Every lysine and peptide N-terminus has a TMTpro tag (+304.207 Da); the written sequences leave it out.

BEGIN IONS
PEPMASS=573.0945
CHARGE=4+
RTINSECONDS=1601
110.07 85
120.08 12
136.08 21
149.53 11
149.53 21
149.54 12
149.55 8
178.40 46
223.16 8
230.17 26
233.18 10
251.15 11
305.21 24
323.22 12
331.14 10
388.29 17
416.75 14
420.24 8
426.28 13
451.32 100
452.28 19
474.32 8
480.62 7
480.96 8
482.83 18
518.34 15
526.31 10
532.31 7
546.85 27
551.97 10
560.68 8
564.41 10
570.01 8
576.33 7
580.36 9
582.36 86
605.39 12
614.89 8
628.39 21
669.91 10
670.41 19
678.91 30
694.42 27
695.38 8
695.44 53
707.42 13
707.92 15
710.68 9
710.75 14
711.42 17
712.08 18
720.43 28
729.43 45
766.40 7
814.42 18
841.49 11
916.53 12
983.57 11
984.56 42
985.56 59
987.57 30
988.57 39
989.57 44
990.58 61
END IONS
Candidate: NKIAGYTTHLMK 99%
Elemental formula: C85[13C]21H176N20[15N]6O26S
Theoretical neutral mass: 2288.3496 Da
Error: -0.3 ppm
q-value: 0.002
Order taken from the database: N1-K2
Marked peaks:
110.07 Imm-H
136.08 Imm-Y
223.16 int HL-CO
251.15 int HL
305.21 tag ion
416.75 y4++
426.28 b2++
451.32 y1+
474.32 b3-NH3++
482.83 b3++
518.34 b4++
532.31 b9+++
546.85 b5++
570.01 b10+++
582.36 y2+
628.39 b6++
669.91 b7-H2O++
678.91 b7++
695.44 y3+
720.43 b8-H2O++
729.43 b8++
916.53 y5-NH3+

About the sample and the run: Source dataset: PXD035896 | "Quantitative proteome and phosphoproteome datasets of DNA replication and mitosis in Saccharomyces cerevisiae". The biological source of the sample is Saccharomyces cerevisiae. Recorded for this sample: strain: W303; material: cells; genotype: wild type; medium: YEPD (yeast extract, peptone, glucose); method: TMT isobaric labelling. Proteolysis: trypsin. Fragmented by HCD.